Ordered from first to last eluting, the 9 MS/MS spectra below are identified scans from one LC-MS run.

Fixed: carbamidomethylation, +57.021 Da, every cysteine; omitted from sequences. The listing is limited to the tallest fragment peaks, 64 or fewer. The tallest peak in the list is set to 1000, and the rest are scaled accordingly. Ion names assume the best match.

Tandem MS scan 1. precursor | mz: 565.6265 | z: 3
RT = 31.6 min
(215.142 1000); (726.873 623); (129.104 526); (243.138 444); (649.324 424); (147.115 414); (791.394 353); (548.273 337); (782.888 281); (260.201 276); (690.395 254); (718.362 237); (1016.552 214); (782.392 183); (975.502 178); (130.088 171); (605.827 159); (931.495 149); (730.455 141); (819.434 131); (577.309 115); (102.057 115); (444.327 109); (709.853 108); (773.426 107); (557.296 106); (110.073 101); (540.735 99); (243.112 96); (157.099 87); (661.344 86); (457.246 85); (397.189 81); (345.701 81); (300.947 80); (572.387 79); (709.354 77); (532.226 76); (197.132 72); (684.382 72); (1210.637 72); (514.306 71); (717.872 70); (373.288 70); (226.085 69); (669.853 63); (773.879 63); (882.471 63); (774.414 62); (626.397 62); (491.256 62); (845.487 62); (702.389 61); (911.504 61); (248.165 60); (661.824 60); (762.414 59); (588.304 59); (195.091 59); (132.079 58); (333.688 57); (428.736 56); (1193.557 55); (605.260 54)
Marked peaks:
147.115 y1 +K
260.201 y2 +I
373.288 y3 +L
444.327 y4 +A
572.387 y5 +Q
730.455 y7 +GT
845.487 y8 +D
1016.552 y10 +GN
577.309 y11 2+ +H
1210.637 y12 +G
605.827 y12 2+
669.853 y13 2+ +Q
726.873 y14 2+ +N
791.394 y15 2+ +E
243.138 b2 +LE
129.104 y1-H2O
130.088 y1-NH3
661.344 y13-NH3 2+
717.872 y14-H2O 2+
718.362 y14-NH3 2+
782.392 y15-H2O 2+
782.888 y15-NH3 2+
215.142 a2
195.091 int(GH)
243.112 int(NQ)
102.057 imm. E
110.073 imm. H
Top hit: LENQGHGNDGTQALIK
Reliability: very strong, 99%
Share of listed intensity explained: 62%
Protein's organism: Carnobacterium maltaromaticum
Another precursor seems to contribute: KGTAGVTSATGLTGGDATK [z=3] - y2 248.165, y5 491.256, b6 514.306, y6 548.273, y7 649.324, b8 702.389, y8 762.414, b9 773.426, y9 819.434, b11 931.495

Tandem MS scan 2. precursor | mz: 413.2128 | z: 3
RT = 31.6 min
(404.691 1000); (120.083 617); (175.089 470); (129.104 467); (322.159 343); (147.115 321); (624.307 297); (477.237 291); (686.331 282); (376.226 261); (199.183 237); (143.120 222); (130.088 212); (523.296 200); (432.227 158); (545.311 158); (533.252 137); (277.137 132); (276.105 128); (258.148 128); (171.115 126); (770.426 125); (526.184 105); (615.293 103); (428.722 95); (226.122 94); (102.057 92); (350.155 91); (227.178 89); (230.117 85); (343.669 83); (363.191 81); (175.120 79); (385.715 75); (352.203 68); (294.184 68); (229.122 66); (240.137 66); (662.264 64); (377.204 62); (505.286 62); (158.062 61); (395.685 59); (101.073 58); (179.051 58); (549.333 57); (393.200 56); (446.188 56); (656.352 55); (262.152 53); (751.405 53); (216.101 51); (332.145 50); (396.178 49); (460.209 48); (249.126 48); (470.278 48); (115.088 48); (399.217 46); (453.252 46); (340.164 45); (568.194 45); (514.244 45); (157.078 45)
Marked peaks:
147.115 y1 +K
376.226 y3 +TQ
523.296 y4 +F
262.152 y4 2+
751.405 y6 +DI
129.104 y1-H2O
130.088 y1-NH3
258.148 y2-NH3
505.286 y4-H2O
216.101 a2
101.073 imm. Q
102.057 imm. E
120.083 imm. F
Top hit: NEDKDIFTQK
Reliability: strong, 90%
Share of listed intensity explained: 29%
Protein's organism: Carnobacterium maltaromaticum

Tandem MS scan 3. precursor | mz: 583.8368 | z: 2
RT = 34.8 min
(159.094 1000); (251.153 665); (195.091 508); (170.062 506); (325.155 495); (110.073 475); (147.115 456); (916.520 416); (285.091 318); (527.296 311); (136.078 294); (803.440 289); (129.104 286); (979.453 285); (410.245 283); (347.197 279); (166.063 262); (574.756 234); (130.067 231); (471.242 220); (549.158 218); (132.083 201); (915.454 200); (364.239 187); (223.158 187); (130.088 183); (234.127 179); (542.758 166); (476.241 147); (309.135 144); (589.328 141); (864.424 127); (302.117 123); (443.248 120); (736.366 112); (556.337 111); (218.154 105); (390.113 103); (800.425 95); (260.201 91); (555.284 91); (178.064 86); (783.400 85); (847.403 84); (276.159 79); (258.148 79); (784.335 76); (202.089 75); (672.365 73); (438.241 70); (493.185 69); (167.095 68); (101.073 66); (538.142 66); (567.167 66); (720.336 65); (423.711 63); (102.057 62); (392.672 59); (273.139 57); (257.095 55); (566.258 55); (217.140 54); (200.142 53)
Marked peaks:
147.115 y1 +K
218.154 y2 +A
347.197 y3 +E
803.440 y8
916.520 y9 +L
527.296 y10 2+ +H
251.153 b2 +IH
364.239 b3 +L
129.104 y1-H2O
130.088 y1-NH3
200.142 y2-H2O
223.158 a2
101.073 imm. Q
102.057 imm. E
110.073 imm. H
Top hit: IHLGTGQIEAK
Reliability: very strong, 99%
Share of listed intensity explained: 32%
Protein's organism: Carnobacterium maltaromaticum
Another precursor seems to contribute: WDQM(ox)LEAEK [z=2] - y2 276.159, b2 302.117, y4 476.241, y5 589.328, y6 736.366, y7 864.424, y8 979.453

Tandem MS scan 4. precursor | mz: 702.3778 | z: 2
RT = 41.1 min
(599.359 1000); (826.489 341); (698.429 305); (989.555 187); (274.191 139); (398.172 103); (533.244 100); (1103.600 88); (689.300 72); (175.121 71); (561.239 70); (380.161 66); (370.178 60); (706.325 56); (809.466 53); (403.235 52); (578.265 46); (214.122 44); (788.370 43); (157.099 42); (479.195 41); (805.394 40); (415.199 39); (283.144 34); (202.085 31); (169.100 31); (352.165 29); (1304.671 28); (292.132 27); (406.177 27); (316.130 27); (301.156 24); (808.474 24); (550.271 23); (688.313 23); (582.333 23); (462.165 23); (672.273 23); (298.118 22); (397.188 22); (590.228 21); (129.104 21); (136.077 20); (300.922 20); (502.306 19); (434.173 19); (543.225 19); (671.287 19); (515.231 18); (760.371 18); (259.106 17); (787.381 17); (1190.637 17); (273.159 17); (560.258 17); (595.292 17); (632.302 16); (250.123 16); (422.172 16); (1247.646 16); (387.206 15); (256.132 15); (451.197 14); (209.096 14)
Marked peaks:
175.121 y1 +R
274.191 y2 +V
403.235 y3 +E
502.306 y4 +V
599.359 y5 +P
698.429 y6 +V
826.489 y7 +Q
989.555 y8 +Y
1103.600 y9 +N
1190.637 y10 +S
1247.646 y11 +G
1304.671 y12 +G
157.099 b2 +VG
214.122 b3 +G
301.156 b4 +S
415.199 b5 +N
578.265 b6 +Y
706.325 b7 +Q
805.394 b8 +V
582.333 y5-NH3
808.474 y7-H2O
809.466 y7-NH3
283.144 b4-H2O
397.188 b5-H2O
398.172 b5-NH3
560.258 b6-H2O
561.239 b6-NH3
688.313 b7-H2O
689.300 b7-NH3
787.381 b8-H2O
788.370 b8-NH3
129.104 a2
273.159 a4
387.206 a5
550.271 a6
202.085 int(SN)
259.106 int(GSN)
292.132 int(YQ)
316.130 int(GGSN)
406.177 int(NYQ)
422.172 int(GSNY)
136.077 imm. Y
Top hit: VGGSNYQVPVEVR
Reliability: very strong, 99%
Share of listed intensity explained: 84%

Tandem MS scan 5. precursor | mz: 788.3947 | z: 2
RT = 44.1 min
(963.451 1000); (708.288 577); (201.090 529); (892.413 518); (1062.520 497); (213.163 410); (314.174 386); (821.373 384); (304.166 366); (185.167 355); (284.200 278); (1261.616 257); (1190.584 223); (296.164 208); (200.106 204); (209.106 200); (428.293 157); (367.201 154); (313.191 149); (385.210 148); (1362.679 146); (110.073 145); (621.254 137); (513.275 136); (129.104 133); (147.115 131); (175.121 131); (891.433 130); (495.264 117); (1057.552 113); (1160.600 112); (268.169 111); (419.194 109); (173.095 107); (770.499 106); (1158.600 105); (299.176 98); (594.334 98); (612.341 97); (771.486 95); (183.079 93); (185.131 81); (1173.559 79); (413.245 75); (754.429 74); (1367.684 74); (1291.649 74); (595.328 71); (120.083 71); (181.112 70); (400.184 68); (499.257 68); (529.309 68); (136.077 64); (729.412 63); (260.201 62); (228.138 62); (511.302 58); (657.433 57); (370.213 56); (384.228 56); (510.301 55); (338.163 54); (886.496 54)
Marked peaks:
175.121 y1 +R
304.166 y2 +E
419.194 y3 +D
621.254 y5 +SD
708.288 y6 +S
821.373 y7 +I
892.413 y8 +A
963.451 y9 +A
1062.520 y10 +V
1190.584 y11 +Q
1261.616 y12 +A
201.090 b2 +EA
314.174 b3 +I
385.210 b4 +A
513.275 b5 +Q
612.341 b6 +V
1173.559 y11-NH3
183.079 b2-H2O
296.164 b3-H2O
367.201 b4-H2O
495.264 b5-H2O
594.334 b6-H2O
173.095 a2
185.131 int(AI)
200.106 int(AQ)
228.138 int(QV)
299.176 int(AQV)
313.191 int(IAQ)
370.213 int(AQVA)
384.228 int(AIAQ)
Top hit: EAIAQVAAISSDDER with an M+1 precursor
Reliability: strong, 90%
Share of listed intensity explained: 64%

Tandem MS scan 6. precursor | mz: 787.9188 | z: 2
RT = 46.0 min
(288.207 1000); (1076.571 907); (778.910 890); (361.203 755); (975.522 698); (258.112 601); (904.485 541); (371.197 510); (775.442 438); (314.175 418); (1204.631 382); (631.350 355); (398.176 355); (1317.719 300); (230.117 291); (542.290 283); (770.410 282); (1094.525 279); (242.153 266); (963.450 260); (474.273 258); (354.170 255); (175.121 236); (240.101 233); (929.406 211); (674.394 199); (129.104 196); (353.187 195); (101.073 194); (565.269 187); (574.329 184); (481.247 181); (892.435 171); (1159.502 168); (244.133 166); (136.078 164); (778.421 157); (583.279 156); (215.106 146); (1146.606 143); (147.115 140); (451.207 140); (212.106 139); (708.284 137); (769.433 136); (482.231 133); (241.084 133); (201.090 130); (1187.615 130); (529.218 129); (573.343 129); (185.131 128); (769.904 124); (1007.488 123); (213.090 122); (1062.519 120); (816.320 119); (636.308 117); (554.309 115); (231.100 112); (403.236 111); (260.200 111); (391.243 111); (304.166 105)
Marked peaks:
175.121 y1 +R
288.207 y2 +L
403.236 y3 +D
474.273 y4 +A
573.343 y5 +V
674.394 y6 +T
775.442 y7 +T
904.485 y8 +E
975.522 y9 +A
1076.571 y10 +T
1204.631 y11 +Q
1317.719 y12 +L
258.112 b2 +QE
371.197 b3 +L
1187.615 y11-NH3
240.101 b2-H2O
241.084 b2-NH3
353.187 b3-H2O
354.170 b3-NH3
481.247 b4-H2O
482.231 b4-NH3
583.279 b5-NH3
101.073 a1
230.117 a2
778.910 parent-H2O 2+
201.090 int(AE)
213.090 int(ET-H2O)
231.100 int(ET)
242.153 int(LQ)
Top hit: QELQTAETTVADLR
Reliability: very strong, 99%
Share of listed intensity explained: 59%
Protein's organism: Carnobacterium maltaromaticum

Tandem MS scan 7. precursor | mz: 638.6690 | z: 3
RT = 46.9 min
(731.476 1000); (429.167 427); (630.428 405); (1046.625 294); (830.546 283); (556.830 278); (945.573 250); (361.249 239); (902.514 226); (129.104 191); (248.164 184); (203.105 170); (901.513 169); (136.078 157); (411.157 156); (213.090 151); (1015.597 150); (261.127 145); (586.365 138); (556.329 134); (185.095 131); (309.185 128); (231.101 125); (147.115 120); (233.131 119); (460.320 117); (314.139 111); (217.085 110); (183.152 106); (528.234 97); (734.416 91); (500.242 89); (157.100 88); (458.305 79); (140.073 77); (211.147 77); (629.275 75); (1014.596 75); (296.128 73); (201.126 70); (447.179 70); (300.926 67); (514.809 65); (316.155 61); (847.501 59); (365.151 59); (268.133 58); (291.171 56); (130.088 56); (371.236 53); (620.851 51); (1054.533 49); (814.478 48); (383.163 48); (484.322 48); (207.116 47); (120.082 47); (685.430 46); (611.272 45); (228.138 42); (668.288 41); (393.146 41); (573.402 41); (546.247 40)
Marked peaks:
147.115 y1 +K
1054.533 y8
157.100 b2 +GV
228.138 b3 +A
130.088 y1-NH3
129.104 a2
120.082 imm. F
136.078 imm. Y
Top hit: GVAYEVGAIYDQKPEFK
Reliability: strong, 90%
Share of listed intensity explained: 9%
Protein's organism: Carnobacterium maltaromaticum

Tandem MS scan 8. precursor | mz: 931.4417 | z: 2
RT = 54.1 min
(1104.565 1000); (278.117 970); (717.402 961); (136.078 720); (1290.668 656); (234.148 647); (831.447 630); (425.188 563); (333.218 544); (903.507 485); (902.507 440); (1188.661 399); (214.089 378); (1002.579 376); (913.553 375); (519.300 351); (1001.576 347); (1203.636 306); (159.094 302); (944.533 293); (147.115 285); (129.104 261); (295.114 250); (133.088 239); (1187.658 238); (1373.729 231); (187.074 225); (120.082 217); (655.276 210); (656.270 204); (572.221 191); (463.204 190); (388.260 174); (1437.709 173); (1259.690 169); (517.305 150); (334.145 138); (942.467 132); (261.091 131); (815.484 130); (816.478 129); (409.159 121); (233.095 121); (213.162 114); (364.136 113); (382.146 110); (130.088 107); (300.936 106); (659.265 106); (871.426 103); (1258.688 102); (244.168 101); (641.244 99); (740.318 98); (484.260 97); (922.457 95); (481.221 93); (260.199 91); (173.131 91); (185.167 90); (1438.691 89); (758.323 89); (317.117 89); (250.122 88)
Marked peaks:
147.115 y1 +K
234.148 y2 +S
333.218 y3 +V
519.300 y4 +W
717.402 y6 +PT
831.447 y7 +N
944.533 y8 +I
1104.565 y9 +C
1203.636 y10 +V
1290.668 y11 +S
1437.709 y12 +M(ox)
278.117 b2 +YN
425.188 b3 +F
572.221 b4 +M(ox)
659.265 b5 +S
758.323 b6 +V
129.104 y1-H2O
130.088 y1-NH3
261.091 b2-NH3
641.244 b5-H2O
740.318 b6-H2O
250.122 a2
295.114 int(FM(ox))
334.145 int(M(ox)SV)
364.136 int(FM(ox)S-H2O)
382.146 int(FM(ox)S)
409.159 int(NFM(ox))
481.221 int(FM(ox)SV)
484.260 int(PTWV)
120.082 imm. F
136.078 imm. Y
159.094 imm. W
Top hit: YNFM(ox)SVCINPTWVSK
Reliability: strong, 90%
Share of listed intensity explained: 63%
Protein's organism: Carnobacterium maltaromaticum
Another precursor seems to contribute: EAGETNAWVSGQIEGALK [z=2] - y2 260.199, y4 388.260, y5 517.305, y9 902.507, y10 1001.576, y11 1187.658

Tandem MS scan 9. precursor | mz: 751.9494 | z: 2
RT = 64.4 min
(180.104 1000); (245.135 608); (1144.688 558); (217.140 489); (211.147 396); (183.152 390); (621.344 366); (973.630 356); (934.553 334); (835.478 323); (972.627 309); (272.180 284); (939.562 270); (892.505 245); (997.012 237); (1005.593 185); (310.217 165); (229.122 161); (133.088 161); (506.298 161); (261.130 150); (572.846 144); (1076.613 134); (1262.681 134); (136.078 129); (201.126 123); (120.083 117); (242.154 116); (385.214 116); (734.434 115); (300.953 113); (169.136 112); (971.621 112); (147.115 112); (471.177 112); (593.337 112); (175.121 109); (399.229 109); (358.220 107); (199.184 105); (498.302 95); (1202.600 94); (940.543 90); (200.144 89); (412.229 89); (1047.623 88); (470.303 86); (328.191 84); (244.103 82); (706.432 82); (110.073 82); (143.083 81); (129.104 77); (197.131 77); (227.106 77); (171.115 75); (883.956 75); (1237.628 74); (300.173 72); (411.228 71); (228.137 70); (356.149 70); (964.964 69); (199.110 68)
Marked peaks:
147.115 y1 +K
593.337 y5
892.505 y7 +WL
1005.593 y8 +I
171.115 b2 +LG
399.229 b4 +ID
498.302 b5 +V
129.104 y1-H2O
470.303 a5
136.078 imm. Y
Top hit: LGIDVIWLSPVYK
Reliability: strong, 90%
Share of listed intensity explained: 11%
Protein's organism: Carnobacterium maltaromaticum

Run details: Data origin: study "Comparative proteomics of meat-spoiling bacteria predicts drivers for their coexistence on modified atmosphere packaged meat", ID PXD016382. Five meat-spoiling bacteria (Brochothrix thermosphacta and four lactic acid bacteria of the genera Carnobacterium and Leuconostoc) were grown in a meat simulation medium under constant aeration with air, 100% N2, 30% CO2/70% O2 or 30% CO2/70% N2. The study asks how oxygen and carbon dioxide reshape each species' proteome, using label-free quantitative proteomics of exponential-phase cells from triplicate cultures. Digestion enzyme: trypsin. Run on Q Exactive HF-X, fragmented with HCD.